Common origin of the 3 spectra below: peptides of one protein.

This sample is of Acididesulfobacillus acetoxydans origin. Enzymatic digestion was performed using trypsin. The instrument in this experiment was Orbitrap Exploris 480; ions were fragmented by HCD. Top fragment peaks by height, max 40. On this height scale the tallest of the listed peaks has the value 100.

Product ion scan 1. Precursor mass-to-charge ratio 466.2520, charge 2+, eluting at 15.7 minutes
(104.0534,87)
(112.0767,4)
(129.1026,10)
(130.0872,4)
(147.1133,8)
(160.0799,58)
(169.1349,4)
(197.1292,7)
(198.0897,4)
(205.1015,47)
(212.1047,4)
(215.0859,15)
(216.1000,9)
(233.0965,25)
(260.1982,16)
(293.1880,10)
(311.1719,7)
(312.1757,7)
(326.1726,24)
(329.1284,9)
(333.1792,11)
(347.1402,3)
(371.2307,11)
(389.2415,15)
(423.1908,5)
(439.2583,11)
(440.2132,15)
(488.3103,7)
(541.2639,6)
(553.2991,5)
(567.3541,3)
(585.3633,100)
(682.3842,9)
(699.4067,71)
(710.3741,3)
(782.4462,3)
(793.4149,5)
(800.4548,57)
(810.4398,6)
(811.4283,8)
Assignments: 147.1133 y1 +K; 260.1982 y2 +L; 389.2415 y3 +E; 488.3103 y4 +V; 585.3633 y5 +P; 293.1880 y5 2+; 699.4067 y6 +N; 800.4548 y7 +T; 233.0965 b2 +MT; 347.1402 b3 +N; 129.1026 y1-H2O; 130.0872 y1-NH3; 371.2307 y3-H2O; 567.3541 y5-H2O; 682.3842 y6-NH3; 782.4462 y7-H2O; 215.0859 b2-H2O; 329.1284 b3-H2O; 205.1015 a2; 169.1349 int. PV-CO; 197.1292 int. PV; 198.0897 int. TN-H2O; 212.1047 int. NP; 216.1000 int. TN; 311.1719 int. NPV; 326.1726 int. PVE; 439.2583 int. PVEL; 440.2132 int. NPVE; 104.0534 imm M
Peptide call: MTNPVELK
Certainty: 99%

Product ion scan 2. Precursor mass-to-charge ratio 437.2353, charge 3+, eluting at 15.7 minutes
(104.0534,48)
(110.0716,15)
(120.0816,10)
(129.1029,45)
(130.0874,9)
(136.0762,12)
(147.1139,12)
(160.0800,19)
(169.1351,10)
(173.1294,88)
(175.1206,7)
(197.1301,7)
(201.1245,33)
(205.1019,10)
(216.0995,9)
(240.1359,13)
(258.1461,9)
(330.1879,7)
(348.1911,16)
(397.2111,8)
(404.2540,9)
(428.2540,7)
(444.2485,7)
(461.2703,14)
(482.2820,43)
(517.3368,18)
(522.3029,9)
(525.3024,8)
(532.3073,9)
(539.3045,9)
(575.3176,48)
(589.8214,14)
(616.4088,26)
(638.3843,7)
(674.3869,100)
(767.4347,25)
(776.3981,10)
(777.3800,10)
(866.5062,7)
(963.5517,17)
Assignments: 147.1139 y1 +K; 397.2111 y3 +YS; 525.3024 y4 +K; 638.3843 y5 +L; 767.4347 y6 +E; 866.5062 y7 +V; 963.5517 y8 +P; 482.2820 y8 2+; 539.3045 y9 2+ +N; 589.8214 y10 2+ +T; 129.1029 y1-H2O; 130.0874 y1-NH3; 205.1019 a2; 104.0534 imm M; 136.0762 imm Y
Peptide call: MTNPVELKYSK
Certainty: 99%
Probable second peptide in the scan: GSIVIGTVK (2+), giving 258.1461 b3; 404.2540 y4; 517.3368 y5; 616.4088 y6

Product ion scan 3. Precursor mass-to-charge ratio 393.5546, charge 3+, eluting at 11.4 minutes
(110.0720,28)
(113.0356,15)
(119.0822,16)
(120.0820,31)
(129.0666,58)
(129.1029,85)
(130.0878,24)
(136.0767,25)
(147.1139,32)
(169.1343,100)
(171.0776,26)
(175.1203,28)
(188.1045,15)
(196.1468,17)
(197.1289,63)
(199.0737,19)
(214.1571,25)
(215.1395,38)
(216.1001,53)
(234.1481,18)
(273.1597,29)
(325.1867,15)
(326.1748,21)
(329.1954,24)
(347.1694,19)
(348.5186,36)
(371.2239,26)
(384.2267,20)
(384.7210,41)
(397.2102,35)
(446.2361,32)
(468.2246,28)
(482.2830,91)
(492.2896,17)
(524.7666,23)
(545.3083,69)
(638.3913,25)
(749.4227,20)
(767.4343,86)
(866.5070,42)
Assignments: 147.1139 y1 +K; 234.1481 y2 +S; 397.2102 y3 +Y; 638.3913 y5 +LK; 767.4343 y6 +E; 384.2267 y6 2+; 866.5070 y7 +V; 482.2830 y8 2+ +P; 216.1001 b2 +TN; 129.1029 y1-H2O; 130.0878 y1-NH3; 749.4227 y6-H2O; 199.0737 b2-NH3; 188.1045 a2; 326.1748 int. PVE; 136.0767 imm Y
Peptide call: TNPVELKYSK
Certainty: 99%

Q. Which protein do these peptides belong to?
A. Glycine cleavage system H protein (gcvH, A0A8S0VYB5).

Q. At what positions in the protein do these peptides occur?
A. MTNPVELK (1-8), MTNPVELKYSK (1-11), TNPVELKYSK (2-11).

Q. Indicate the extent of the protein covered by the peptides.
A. covered=11; length=129 residues; coverage=9%